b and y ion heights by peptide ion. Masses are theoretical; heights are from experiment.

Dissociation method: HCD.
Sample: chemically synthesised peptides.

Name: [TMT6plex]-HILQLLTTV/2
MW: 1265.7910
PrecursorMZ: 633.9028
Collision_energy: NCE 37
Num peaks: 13
118.0863 2 y1
219.1339 13 y2
320.1816 2 y3
361.2315 100 b4(2+)
367.2291 16 b1
417.7736 21 b5(2+)
474.3156 1 b6(2+)
480.3132 19 b2
524.8395 1 b7(2+)
593.3973 29 b3
721.4558 44 b4
834.5399 25 b5
947.6240 7 b6

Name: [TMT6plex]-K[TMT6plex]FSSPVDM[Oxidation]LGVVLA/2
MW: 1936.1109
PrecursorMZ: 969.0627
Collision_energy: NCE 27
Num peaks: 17
203.1390 4 y2
302.2074 2 y3
587.4281 3 b1
610.3580 31 b7(2+)
683.8757 14 b8(2+)
718.4167 1 y7
734.4965 1 b2
740.4177 21 b9(2+)
768.9285 55 b10(2+)
818.4626 100 b11(2+)
821.5286 2 b3
867.9969 78 b12(2+)
908.5605 5 b4
924.5389 20 b13(2+)
1104.6818 2 b6
1219.7087 4 b7
1366.7441 1 b8

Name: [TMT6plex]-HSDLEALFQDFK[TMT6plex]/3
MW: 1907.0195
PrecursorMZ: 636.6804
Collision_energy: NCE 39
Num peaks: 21
262.1757 5 y2(2+)
285.1477 38 b3(2+)
341.6897 34 b4(2+)
367.2291 12 b1
376.2757 56 y1
383.7185 1 y4(2+)
406.2110 100 b5(2+)
441.7296 96 b6(2+)
454.2611 5 b2
498.2716 3 b7(2+)
523.3442 86 y2
569.2881 62 b3
638.3711 80 y3
682.3721 25 b4
766.4297 42 y4
811.4147 59 b5
882.4518 89 b6
913.4981 24 y5
995.5359 31 b7
1026.5822 2 y6
1142.6044 4 b8

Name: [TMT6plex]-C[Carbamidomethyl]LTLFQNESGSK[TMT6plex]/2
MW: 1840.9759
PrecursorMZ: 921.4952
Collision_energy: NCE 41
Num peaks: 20
376.2757 32 y1
390.2009 100 b1
463.3078 15 y2
503.2849 53 b2
520.3292 20 y3
604.3326 87 b3
607.3613 33 y4
717.4167 44 b4
736.4039 13 y5
850.4468 19 y6
864.4851 23 b5
978.5054 10 y7
992.5436 11 b6
1106.5865 7 b7
1125.5737 13 y8
1235.6292 4 b8
1238.6578 5 y9
1322.6613 2 b9
1339.7056 4 y10
1452.7896 2 y11

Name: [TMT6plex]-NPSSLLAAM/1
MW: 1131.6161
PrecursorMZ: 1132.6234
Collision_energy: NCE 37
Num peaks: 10
150.0583 1 y1
344.2131 100 b1
441.2659 12 b2
528.2979 30 b3
615.3300 99 b4
728.4140 86 b5
789.4175 2 y8
841.4981 64 b6
912.5352 32 b7
983.5723 8 b8

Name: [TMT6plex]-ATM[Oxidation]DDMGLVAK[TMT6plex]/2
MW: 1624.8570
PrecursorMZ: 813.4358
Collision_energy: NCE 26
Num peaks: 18
301.2073 40 b1
376.2757 100 y1
402.2550 24 b2
447.3128 73 y2
546.3813 36 y3
549.2904 9 b3
664.3173 56 b4
716.4868 34 y5
779.3443 74 b5
847.5273 99 y6
910.3848 13 b6
962.5542 80 y7
967.4062 11 b7
1077.5812 17 y8
1080.4904 25 b8
1179.5587 42 b9
1250.5958 30 b10
1325.6642 16 y10